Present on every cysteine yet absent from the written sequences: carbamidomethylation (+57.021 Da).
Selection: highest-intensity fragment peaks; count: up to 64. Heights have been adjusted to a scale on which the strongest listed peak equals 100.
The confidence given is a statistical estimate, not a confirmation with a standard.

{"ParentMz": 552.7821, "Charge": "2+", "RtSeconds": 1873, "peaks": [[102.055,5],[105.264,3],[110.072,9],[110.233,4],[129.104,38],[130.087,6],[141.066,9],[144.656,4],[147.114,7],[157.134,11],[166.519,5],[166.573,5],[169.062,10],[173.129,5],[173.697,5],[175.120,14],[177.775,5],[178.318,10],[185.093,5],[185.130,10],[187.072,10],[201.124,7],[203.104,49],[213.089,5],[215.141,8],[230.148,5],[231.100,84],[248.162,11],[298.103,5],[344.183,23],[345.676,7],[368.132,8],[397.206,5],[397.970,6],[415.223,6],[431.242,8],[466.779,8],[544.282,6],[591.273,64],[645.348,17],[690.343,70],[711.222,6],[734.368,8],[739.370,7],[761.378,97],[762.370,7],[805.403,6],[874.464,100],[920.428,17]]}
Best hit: TQ(+0.98)LAVCQQR
Conf.: 99%
Modified residues: deamidation on Q2 | Elemental formula: C44H77N15O16S | Calculated mass: 1103.5393 Da | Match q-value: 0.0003 | From protein: Peptidyl-prolyl cis-trans isomerase FKBP4 (FKBP4, Q02790) | Protein positions: 391-399 | Taxon: Homo sapiens | Measured neutral mass: 1103.550 Da
Peak identities: y1 +R (175.120), y3 +QQ (431.242), y4 +C (591.273), y5 +V (690.343), y5^2+ (345.676), y6 +A (761.378), y7 +L (874.464), b2 +TQ(+0.98) (231.100), b3 +L (344.183), b4 +A (415.223), b2-18 (213.089), a2 (203.104), internal LA-28 (157.134), internal LA (185.130)

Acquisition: Sample organism: Homo sapiens. Experimental condition: strain: RKO; material: cell lysate; health: colorectal cancer; treatment: vehicle (DMSO). Digestion protease: trypsin. Setup: Orbitrap Fusion Lumos, HCD.